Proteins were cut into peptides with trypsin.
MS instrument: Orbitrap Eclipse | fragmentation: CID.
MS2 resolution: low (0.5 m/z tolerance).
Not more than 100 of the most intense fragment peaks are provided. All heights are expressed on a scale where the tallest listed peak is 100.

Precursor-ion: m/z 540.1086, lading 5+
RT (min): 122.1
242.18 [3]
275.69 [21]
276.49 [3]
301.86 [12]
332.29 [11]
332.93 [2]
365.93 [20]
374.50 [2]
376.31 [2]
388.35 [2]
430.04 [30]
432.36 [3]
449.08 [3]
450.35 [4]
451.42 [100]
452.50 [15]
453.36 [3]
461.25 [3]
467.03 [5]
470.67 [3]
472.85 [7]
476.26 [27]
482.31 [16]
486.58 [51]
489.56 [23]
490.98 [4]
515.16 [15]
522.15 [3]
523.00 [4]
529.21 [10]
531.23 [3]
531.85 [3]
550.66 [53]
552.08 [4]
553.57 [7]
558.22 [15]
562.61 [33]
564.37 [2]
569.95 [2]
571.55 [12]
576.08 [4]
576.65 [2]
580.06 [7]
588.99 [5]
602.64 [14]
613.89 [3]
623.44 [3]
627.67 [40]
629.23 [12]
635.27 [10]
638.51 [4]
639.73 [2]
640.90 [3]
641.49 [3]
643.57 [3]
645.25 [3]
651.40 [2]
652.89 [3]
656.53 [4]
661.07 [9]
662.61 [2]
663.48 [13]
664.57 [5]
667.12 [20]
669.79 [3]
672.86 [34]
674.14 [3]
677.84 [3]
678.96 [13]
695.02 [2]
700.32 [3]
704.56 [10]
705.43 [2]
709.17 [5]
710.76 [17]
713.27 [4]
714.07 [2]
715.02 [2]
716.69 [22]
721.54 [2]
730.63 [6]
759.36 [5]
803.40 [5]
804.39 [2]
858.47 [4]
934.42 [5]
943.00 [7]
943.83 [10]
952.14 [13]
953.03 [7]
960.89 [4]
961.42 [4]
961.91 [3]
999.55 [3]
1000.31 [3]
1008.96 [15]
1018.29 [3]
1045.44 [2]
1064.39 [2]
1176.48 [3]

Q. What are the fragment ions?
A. b3^2+ 301.86, b4^2+ 365.93, b1 376.31, b5^2+ 430.04, y1 451.42, y1 isotope 452.50, b6^2+ 486.58, b2 489.56, b7^2+ 515.16, y2 550.66, b8^2+ 571.55, b3 602.64, y8^2+ 627.67, b4 730.63, a6 943.83, b15-18^2+ 952.14, b16-18^2+ 1008.96

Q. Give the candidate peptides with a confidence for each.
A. (tmtpro)-AILQQLGLNSTC(cam)DDSILVK(tmtpro) (very high)